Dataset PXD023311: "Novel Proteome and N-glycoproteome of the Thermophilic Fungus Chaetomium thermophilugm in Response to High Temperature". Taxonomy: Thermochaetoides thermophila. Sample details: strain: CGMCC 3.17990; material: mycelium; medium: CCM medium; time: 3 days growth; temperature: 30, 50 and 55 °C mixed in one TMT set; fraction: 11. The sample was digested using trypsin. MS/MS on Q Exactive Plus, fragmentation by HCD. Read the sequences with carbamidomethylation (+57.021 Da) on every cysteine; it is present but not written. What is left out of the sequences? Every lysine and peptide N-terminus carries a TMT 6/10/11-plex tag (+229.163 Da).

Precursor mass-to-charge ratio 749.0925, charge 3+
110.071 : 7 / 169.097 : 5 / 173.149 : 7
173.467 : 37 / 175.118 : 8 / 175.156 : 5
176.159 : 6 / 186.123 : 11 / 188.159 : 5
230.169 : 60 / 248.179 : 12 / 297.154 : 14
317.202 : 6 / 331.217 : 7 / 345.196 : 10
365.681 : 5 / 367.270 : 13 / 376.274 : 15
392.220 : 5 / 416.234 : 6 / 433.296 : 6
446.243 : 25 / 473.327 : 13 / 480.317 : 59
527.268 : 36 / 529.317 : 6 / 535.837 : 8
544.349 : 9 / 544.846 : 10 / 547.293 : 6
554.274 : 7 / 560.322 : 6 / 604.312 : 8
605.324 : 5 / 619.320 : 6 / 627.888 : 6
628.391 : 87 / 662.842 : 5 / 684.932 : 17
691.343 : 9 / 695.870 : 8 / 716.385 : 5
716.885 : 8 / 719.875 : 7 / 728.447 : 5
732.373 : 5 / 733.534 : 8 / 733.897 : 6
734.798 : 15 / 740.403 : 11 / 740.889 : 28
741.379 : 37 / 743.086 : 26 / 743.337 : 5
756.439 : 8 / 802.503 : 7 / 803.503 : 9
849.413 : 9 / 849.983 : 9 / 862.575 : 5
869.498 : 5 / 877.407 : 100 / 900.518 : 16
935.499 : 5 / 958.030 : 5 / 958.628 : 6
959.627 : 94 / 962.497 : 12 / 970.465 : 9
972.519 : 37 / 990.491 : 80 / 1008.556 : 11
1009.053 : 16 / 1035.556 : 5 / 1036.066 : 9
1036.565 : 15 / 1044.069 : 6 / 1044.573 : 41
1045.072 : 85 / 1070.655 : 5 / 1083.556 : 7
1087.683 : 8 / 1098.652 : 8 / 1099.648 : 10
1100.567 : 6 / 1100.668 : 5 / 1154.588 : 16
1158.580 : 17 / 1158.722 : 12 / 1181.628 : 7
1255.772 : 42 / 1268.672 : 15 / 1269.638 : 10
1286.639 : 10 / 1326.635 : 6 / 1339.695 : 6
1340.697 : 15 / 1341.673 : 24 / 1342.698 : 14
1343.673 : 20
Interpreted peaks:
376.274 → y1
733.534 → y2
367.270 → y2 2+
862.575 → y3
959.627 → y4
480.317 → y4 2+
1087.683 → y5
544.349 → y5 2+
1158.722 → y6
1255.772 → y7
628.391 → y7 2+
684.932 → y8 2+
849.983 → y12 2+
900.518 → y13 2+
958.030 → y14 2+
331.217 → b1
446.243 → b2
547.293 → b3
604.312 → b4
691.343 → b5
877.407 → b7
990.491 → b8
1158.580 → b10
1286.639 → b11
935.499 → b14 2+
1070.655 → y5-NH3
535.837 → y5-NH3 2+
849.413 → a7
962.497 → a8
743.086 → precursor-H2O 3+
169.097 → int PA
297.154 → int PAQ
230.169 → cleaved tag
544.846 → y5 2+ isotope
Candidate: TDTGSGEIPAQPEKK (secure, 99%)
Elemental formula: C89[13C]12H168N21[15N]3O32; Monoisotopic mass: 2244.2570 Da; Bond coverage: 13 of 14; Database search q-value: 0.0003; Protein's organism: Chaetomium thermophilum; Observed mass: 2244.256 Da